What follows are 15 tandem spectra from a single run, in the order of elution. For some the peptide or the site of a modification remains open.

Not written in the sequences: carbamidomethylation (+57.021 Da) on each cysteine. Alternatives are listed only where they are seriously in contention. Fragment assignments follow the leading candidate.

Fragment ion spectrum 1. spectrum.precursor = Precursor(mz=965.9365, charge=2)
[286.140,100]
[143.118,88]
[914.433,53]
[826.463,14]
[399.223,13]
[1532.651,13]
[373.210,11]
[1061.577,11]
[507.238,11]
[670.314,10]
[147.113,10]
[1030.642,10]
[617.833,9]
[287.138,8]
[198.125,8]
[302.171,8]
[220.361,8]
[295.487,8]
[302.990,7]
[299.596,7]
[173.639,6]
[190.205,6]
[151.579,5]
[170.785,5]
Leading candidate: unknown

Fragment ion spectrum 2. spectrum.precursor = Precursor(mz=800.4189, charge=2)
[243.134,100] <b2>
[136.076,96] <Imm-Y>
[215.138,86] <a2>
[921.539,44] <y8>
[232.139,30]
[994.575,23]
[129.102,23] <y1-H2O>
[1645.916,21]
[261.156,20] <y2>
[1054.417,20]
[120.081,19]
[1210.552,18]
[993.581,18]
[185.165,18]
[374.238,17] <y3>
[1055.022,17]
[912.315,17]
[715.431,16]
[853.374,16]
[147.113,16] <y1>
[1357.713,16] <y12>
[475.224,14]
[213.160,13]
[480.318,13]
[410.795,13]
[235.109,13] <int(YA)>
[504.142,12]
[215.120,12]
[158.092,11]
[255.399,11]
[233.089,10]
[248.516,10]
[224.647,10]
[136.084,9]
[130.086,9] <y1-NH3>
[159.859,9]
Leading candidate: LESDYAYSIALLNK
Confidence: good, 90%
Other possibilities: -

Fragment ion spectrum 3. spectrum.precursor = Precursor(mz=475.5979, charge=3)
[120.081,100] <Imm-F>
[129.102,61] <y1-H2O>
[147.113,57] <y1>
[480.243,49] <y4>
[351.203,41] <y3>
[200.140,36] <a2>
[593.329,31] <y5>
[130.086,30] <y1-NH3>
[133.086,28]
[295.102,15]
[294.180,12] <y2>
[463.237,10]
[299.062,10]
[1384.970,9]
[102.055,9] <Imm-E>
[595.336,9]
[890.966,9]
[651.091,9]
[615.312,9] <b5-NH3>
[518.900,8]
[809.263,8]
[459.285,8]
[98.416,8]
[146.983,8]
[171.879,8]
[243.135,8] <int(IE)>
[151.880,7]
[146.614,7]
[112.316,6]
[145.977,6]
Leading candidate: NIKFESLIEGFK
Confidence: good, 90%
Other possibilities: -

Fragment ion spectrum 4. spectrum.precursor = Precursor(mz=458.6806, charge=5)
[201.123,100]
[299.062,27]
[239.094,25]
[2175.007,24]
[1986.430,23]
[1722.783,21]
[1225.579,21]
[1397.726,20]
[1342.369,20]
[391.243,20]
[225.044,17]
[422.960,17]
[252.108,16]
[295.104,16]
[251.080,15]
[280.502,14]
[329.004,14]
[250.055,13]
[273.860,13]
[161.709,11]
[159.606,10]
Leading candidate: unidentified

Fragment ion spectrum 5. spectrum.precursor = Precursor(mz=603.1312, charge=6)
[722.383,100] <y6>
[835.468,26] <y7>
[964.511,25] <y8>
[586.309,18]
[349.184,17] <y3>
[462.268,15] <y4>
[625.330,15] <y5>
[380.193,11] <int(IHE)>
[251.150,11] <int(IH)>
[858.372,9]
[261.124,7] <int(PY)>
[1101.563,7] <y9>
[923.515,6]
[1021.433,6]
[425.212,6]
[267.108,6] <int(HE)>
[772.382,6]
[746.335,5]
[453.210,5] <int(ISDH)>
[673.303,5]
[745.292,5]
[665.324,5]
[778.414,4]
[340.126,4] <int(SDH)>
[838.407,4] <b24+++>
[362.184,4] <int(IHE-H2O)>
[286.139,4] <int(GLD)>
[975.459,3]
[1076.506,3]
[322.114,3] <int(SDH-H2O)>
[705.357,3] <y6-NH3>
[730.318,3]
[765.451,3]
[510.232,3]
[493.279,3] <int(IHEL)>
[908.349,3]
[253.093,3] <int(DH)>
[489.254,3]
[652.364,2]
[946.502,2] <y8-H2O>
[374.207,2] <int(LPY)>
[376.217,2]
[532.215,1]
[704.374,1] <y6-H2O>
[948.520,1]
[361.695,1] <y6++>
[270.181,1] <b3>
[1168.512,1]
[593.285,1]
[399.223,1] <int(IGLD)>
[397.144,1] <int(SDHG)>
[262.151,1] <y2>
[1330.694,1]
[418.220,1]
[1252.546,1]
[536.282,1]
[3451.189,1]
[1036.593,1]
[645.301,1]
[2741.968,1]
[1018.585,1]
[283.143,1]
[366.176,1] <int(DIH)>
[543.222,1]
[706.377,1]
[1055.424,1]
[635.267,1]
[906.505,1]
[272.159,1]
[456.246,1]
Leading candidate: GVISDHGYGQYFTHSTGHGIGLDIHELPYISSR
Confidence: good, 90%
Other possibilities: -

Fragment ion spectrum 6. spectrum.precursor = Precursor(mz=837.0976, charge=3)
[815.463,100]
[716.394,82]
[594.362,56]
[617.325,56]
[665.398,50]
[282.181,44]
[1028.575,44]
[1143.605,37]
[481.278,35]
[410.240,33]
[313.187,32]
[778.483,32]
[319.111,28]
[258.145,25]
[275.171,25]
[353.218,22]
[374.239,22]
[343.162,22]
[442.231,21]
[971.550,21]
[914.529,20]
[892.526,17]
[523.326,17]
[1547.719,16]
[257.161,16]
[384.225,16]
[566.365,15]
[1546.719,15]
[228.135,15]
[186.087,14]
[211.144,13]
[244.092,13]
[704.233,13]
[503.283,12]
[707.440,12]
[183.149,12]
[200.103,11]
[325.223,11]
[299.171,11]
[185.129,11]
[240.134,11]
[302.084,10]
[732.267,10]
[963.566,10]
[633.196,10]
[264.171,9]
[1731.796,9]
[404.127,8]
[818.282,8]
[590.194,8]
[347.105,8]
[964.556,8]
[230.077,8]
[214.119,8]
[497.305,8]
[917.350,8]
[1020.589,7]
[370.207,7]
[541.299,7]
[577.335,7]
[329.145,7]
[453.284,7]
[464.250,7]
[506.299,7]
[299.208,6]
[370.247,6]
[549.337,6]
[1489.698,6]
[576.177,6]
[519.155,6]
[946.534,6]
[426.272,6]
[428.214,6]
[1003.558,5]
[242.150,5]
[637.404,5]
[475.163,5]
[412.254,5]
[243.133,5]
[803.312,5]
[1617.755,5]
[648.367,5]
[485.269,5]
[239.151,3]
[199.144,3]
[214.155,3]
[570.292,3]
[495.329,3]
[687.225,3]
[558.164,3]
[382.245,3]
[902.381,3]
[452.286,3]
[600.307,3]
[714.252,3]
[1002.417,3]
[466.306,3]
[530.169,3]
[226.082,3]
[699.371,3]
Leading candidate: no reliable match

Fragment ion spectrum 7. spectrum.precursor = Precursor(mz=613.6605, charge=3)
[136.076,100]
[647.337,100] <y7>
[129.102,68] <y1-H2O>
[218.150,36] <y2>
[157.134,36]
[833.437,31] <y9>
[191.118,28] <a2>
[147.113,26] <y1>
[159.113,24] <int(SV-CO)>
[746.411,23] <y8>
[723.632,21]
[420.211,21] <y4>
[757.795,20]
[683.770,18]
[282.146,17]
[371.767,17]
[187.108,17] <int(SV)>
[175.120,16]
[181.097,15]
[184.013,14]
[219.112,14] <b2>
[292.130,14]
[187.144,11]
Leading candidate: AFFNQSVLVSVGGISDAK
Confidence: good, 90%
Other possibilities: -

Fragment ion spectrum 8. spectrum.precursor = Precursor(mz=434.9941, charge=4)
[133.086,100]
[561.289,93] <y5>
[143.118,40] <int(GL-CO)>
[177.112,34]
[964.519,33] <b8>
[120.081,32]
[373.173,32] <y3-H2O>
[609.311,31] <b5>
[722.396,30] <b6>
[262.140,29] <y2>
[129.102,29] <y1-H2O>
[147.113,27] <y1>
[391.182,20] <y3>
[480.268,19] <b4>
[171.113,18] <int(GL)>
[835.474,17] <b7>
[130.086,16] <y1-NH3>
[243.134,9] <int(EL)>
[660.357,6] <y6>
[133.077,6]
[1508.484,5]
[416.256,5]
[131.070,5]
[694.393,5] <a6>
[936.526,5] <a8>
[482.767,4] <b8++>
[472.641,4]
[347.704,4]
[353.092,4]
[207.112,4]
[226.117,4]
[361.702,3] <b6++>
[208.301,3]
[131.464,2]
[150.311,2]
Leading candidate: SRVHELLELVGLEDK
Confidence: firm, 99%
Other possibilities: -

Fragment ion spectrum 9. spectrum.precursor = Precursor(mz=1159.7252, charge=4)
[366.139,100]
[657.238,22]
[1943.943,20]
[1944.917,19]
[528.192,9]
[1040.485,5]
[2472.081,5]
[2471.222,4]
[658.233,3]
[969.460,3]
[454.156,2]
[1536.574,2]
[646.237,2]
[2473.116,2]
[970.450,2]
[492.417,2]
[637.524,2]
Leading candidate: no reliable match

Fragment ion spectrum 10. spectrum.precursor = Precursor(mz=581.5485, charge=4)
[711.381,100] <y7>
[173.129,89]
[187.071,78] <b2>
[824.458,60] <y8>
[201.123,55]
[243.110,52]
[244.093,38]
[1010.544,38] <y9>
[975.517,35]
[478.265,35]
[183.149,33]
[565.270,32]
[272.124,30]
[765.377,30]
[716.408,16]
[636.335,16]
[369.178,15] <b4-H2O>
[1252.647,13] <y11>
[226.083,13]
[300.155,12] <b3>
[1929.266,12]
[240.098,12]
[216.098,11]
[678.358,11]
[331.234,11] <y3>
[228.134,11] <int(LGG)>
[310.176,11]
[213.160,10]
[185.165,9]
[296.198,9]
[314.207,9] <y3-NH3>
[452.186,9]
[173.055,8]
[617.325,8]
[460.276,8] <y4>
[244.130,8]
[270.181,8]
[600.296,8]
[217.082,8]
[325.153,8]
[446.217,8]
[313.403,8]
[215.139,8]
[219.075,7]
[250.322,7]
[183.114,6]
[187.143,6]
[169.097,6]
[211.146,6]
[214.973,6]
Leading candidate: GELSINEQSLNQWLGGHEAIK
Confidence: good, 90%
Other possibilities: -
Probable second peptide in the scan: DGVLTVIAPLEGTPAYK (3+, m/z 581.99): b2 at 173.06, b3 at 272.12, y2 at 310.18, y4 at 478.27, y6 at 636.34, y7 at 765.38, y9 at 975.52

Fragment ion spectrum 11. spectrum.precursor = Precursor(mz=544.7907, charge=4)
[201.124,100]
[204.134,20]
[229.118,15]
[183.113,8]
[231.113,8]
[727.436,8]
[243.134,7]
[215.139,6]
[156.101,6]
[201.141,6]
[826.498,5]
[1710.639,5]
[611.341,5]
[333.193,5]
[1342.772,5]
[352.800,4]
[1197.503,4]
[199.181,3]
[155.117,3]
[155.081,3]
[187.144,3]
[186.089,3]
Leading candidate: no peptide assigned

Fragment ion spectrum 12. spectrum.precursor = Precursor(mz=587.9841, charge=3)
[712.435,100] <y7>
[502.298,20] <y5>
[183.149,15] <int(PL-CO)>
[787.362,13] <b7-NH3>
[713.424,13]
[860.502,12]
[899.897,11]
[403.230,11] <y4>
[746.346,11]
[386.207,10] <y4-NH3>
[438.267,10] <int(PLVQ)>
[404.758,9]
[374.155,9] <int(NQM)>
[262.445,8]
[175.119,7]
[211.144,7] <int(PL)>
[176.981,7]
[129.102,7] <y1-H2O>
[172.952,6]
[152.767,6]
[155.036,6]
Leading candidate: VNQMPSFVFPLVQGAK
Confidence: tentative, 60%
Other possibilities: -

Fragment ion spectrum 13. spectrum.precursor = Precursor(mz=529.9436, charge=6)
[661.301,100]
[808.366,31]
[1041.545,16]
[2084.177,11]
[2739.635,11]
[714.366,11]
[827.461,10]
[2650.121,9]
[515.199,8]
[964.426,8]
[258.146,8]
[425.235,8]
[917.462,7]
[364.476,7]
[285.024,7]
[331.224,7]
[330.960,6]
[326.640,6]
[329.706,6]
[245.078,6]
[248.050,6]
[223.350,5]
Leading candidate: none found

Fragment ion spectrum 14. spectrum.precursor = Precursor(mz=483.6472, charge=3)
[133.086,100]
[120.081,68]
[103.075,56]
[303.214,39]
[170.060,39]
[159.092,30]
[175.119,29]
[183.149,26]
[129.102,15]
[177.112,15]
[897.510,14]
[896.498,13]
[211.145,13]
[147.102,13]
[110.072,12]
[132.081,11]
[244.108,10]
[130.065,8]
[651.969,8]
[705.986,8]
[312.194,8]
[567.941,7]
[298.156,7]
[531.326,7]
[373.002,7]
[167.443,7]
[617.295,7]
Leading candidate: none found

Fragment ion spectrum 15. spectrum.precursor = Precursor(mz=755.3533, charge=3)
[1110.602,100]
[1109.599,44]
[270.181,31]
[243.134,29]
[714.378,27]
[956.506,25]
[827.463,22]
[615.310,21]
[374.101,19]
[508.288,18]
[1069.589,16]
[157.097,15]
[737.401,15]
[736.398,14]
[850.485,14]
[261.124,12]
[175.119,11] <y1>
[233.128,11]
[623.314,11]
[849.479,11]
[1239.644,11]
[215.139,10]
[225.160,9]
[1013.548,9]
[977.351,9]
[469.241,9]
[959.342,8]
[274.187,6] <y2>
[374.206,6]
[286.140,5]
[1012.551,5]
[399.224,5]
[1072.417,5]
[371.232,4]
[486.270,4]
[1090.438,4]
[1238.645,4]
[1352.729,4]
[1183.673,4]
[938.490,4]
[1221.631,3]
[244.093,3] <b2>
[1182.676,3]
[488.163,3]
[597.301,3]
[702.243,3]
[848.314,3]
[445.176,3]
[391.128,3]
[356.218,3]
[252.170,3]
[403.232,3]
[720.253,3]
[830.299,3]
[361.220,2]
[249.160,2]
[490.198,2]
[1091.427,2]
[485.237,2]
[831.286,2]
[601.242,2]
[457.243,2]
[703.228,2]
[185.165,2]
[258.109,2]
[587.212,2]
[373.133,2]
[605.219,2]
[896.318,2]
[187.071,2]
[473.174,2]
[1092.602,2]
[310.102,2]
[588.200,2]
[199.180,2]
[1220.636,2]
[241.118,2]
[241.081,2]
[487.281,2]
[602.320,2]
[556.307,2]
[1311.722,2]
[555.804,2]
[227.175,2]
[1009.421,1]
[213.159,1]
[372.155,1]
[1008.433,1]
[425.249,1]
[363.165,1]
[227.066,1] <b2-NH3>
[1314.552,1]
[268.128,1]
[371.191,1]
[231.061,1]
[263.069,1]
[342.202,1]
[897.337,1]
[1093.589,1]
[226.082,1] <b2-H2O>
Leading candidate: QDIKNHYKQQCCAVCGVR
Confidence: fair, 80%
Other possibilities: -
Probable second peptide in the scan: GVLEPYLLDFSVR (2+, m/z 754.41): b2 at 157.10, b3 at 270.18, y3 at 361.22, b4 at 399.22, y4 at 508.29, y5 at 623.31, y6 at 736.40, y7 at 849.48, y8 at 1012.55, y9 at 1109.60, y10 at 1238.65

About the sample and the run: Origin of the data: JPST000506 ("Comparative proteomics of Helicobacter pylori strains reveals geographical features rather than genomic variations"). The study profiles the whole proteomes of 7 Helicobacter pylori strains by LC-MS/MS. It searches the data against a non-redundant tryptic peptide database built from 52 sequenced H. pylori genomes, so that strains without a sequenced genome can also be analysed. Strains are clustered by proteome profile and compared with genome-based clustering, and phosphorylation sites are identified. Sample conditions: organism: Helicobacter pylori. Cleavage enzyme: trypsin.